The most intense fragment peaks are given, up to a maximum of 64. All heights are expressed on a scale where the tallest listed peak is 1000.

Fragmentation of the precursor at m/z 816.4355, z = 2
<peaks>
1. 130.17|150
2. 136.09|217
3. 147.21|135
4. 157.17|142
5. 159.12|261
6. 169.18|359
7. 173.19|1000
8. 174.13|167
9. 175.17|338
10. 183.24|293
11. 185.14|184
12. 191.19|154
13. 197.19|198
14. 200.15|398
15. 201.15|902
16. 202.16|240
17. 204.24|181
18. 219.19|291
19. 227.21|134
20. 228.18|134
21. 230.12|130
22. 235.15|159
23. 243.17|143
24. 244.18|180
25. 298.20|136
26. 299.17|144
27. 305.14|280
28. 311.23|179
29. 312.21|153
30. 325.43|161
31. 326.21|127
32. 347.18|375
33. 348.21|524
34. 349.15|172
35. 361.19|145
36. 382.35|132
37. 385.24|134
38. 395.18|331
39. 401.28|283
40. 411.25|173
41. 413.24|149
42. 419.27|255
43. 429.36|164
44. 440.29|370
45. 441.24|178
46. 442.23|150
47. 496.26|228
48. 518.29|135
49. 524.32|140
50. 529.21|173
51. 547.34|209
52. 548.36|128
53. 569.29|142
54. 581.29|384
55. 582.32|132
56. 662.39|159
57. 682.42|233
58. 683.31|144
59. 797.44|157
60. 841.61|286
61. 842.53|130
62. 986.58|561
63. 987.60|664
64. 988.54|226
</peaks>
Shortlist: {"TVFAQVPVQDLETGK": "very strong"}
Chemical formula: C73H118N18O24; Precursor error: -0.1 ppm; Bonds covered: 8 of 14; From protein: Very long-chain specific acyl-CoA dehydrogenase, mitochondrial (LOC412025, A0A7M7GP99); Position in protein: 239-253; Precursor neutral mass: 1630.856 Da
Annotated peaks: y1 (147.21); a2 (173.19); b2 (201.15); y2 (204.24); y3 (305.14); b3 (348.21); b4-H2O (401.28); b4 (419.27); b5-H2O (529.21); y5 or b5 (547.34); y6 (662.39); y9 (986.58)

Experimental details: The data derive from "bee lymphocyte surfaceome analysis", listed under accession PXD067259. Species sampled: Apis mellifera. Sample conditions: material: hemocytes; extract: cell-surface tryptic shaving peptides. Protease used: trypsin. Mass spectrometer: Orbitrap Exploris 240. Fragmentation method: HCD. Expect fragment mass errors of up to 0.5 m/z.